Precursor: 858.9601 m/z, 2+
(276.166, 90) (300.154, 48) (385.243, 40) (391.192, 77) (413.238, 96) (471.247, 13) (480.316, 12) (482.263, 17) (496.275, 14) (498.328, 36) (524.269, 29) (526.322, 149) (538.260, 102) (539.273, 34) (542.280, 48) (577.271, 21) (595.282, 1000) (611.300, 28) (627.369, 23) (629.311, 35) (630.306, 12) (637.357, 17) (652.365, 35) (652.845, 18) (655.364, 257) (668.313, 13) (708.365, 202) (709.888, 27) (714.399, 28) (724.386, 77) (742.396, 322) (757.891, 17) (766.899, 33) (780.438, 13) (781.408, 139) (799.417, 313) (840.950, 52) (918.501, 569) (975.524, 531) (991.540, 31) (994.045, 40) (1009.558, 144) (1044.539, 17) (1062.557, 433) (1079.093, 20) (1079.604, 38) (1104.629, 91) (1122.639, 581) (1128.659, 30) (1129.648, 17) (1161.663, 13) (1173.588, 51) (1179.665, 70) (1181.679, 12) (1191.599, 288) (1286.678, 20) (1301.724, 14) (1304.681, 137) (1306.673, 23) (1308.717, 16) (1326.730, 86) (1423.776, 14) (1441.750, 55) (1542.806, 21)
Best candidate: ALDILESGPLLGFDTR, very high, 99%
Modifications: none
Share of listed intensity explained: 91%
Bond coverage: 13 of 15
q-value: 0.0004
Precursor neutral mass: 1715.906 Da
Residues the ladder does not order: A1-L2, P9-L10
Fragment annotation:
276.17 y2
300.15 b3
385.24 a4
391.19 y3
413.24 b4
471.25 internal-DILE
498.33 a5
526.32 b5
538.26 y4
577.27 y5-H2O
595.28 y5
627.37 a6
637.36 b6-H2O
652.85 y12++
655.36 b6
708.37 y6
714.40 a7
724.39 b7-H2O
742.40 b7
757.89 y14-H2O++
766.90 y14++
781.41 b8-H2O
799.42 b8
918.50 y8
975.52 y9
991.54 b10-H2O
1009.56 b10
1044.54 y10-H2O
1062.56 y10
1104.63 b11-H2O
1122.64 b11
1173.59 y11-H2O
1179.67 b12
1191.60 y11
1286.68 y12-H2O
1304.68 y12
1308.72 b13-H2O
1326.73 b13
1441.75 b14
1542.81 b15

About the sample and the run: Protein digestion was performed with trypsin. How were the spectra acquired? On LTQ Orbitrap Velos, using CID.